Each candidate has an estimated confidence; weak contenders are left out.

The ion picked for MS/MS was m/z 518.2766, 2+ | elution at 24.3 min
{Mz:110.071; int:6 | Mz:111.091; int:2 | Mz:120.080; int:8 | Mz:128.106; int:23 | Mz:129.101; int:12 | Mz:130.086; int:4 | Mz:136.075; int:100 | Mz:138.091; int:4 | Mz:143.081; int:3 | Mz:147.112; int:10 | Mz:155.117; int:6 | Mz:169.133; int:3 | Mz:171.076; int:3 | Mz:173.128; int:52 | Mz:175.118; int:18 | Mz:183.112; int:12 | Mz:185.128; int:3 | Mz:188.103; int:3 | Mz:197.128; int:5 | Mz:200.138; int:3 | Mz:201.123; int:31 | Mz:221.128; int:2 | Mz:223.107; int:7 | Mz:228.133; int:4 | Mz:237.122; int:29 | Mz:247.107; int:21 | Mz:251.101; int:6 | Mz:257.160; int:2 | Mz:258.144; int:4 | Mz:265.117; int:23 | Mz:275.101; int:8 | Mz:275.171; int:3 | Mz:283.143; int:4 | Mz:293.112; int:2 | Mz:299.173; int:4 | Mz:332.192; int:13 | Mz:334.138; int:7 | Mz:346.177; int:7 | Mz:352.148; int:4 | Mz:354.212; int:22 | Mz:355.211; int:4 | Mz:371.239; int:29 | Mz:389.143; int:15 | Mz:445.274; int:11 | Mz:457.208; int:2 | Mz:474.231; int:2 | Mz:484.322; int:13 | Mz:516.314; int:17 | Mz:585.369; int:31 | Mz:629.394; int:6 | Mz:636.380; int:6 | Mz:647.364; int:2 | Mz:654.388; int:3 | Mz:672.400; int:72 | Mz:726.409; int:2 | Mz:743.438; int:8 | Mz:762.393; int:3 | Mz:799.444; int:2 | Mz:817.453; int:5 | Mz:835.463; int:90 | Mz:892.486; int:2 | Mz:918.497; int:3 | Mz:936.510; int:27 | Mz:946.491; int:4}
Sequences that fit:
- EYNLALGQK, firm
Modifications: none; Elemental formula: C46H74N12O15; Matched intensity: 29%; Bonds covered: 7 of 8
Peak labels:
- 147.112: y1
- 275.171: y2
- 332.192: y3
- 445.274: y4
- 516.314: y5
- 629.394: y6
- 743.438: y7
- 293.112: b2
- 129.101: y1-H2O
- 130.086: y1-NH3
- 257.160: y2-H2O
- 258.144: y2-NH3
- 726.409: y7-NH3
- 275.101: b2-H2O
- 389.143: b3-H2O
- 265.117: a2
- 299.173: int. NLA
- 136.075: imm. Y

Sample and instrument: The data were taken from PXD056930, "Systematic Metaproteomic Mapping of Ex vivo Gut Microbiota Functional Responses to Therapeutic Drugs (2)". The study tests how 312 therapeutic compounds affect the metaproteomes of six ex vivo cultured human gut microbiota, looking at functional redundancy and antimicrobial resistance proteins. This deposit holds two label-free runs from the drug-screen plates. Proteolysis was carried out with trypsin. Instrument: Orbitrap Exploris 480 (fragmentation by HCD).